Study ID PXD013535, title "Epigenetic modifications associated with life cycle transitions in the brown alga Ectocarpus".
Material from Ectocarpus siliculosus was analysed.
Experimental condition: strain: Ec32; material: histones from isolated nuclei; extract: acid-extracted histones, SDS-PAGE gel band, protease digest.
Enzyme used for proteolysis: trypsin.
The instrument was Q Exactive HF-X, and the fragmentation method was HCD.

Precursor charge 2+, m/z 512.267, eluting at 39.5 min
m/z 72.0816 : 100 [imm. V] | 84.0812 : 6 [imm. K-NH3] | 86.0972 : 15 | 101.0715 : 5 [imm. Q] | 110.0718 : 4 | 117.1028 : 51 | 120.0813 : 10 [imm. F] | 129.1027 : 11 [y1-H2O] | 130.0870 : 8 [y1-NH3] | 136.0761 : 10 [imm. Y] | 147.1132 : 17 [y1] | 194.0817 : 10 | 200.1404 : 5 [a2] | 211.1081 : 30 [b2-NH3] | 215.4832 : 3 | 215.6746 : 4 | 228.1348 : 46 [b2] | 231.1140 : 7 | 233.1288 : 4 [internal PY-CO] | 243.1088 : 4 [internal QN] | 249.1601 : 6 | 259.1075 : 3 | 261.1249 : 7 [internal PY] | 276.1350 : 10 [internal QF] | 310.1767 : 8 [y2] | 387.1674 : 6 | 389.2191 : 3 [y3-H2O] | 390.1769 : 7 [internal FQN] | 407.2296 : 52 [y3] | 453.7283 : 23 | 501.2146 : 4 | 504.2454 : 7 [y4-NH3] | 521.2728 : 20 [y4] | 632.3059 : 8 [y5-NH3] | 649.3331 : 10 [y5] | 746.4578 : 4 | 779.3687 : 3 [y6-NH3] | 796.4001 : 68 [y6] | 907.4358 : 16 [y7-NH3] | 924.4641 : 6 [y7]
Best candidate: VQFQNPYK
Conf.: very strong, 99%
Also possible: none found
Elemental formula: C48H70N12O13; Theoretical neutral mass: 1022.5185 Da; Intensity explained: 77%; Cleavages seen: 7 of 7; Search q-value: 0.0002; Source protein: Uncharacterized protein (Esi_0092_0010, D7G8U3); Position in protein: 61-68; Taxon: Ectocarpus siliculosus